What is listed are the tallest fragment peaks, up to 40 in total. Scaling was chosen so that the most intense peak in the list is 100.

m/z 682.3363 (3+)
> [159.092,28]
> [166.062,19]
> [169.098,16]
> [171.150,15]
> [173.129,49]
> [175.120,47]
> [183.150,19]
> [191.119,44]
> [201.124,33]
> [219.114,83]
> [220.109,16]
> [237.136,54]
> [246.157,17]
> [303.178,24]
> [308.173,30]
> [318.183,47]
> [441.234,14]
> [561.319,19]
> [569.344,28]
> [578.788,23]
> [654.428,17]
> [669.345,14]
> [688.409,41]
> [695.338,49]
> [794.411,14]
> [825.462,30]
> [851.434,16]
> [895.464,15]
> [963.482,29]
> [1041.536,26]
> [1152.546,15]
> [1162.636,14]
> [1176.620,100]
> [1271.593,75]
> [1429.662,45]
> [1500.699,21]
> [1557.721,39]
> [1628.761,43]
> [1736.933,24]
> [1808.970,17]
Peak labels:
* 175.120 = y1
* 246.157 = y2
* 825.462 = y7
* 1041.536 = y9
* 578.788 = y10(2+)
* 1271.593 = y11
* 1429.662 = y13
* 1500.699 = y14
* 1628.761 = y16
* 219.114 = b2
* 318.183 = b3
* 1557.721 = b16
* 191.119 = a2
* 173.129 = int SL-28
* 201.124 = int SL
Interpretation: AFVVAGAGTN(+0.98)DTDHSLELAR, firm
Modifications: deamidation on N10
Chemical formula: C87H137N25O32
Mass error: +0.5 ppm
Bond coverage: 12 of 19
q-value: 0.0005
Source protein: 4-hydroxy-tetrahydrodipicolinate synthase (dapA2, A0ABY3YXS4)
Species: Streptomyces rimosus
Measured neutral mass: 2043.987 Da
Order not fixed by the main ion series: A1-F2, A5-G6, G8-T9, T12-D13, H14-L16, E17-L18

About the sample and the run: The analysed material came from Streptomyces rimosus subsp. rimosus. Conditions of this sample: material: cells. Protein cleavage by trypsin. The instrument was Q Exactive HF. The software merged each recognised isotope cluster into one peak at charge 1.